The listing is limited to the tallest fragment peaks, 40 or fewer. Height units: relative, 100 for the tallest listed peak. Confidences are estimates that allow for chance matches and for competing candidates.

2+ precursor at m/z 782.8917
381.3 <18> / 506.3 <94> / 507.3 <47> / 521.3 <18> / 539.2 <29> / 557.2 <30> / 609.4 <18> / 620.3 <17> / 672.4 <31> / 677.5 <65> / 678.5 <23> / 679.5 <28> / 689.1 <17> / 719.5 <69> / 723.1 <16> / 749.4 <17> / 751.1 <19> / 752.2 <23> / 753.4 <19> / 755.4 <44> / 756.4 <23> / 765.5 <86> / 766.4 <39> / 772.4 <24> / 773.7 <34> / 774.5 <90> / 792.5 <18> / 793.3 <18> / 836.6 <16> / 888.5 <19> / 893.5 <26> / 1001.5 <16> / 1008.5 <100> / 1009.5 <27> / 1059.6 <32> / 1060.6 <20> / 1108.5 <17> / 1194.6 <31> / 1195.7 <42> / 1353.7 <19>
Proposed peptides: {"LVGTSVDTDGNPAYR": "90%"}
Chemical formula: C66H105N19O25; Calculated monoisotopic mass: 1563.7529 Da; Intensity explained: 43%; Bonds covered: 7 of 14; From protein: Glycine dehydrogenase (decarboxylating) (gcvP, A0A9X5LVM4); Protein positions: 305-319; Precursor neutral mass: 1563.769 Da; Order not shown by the fragments: L1-T4, S5-V6, P12-R15
Matched peaks: 506.3 (y4) | 620.3 (y5) | 677.5 (y6) | 792.5 (y7) | 893.5 (y8) | 1008.5 (y9) | 1194.6 (y11) | 672.4 (b7) | 888.5 (b9) | 1059.6 (b11) | 755.4 (b8-H2O) | 678.5 (y6 iso1) | 756.4 (b8-H2O iso1) | 1009.5 (y9 iso1) | 1060.6 (b11 iso1)

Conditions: Source species: Cutibacterium granulosum DSM 20700. Peptides were produced with trypsin as the protease. Precursors were fragmented using CID; instrument: Orbitrap Fusion Lumos. The fragment scans are low resolution (about ±0.5 m/z).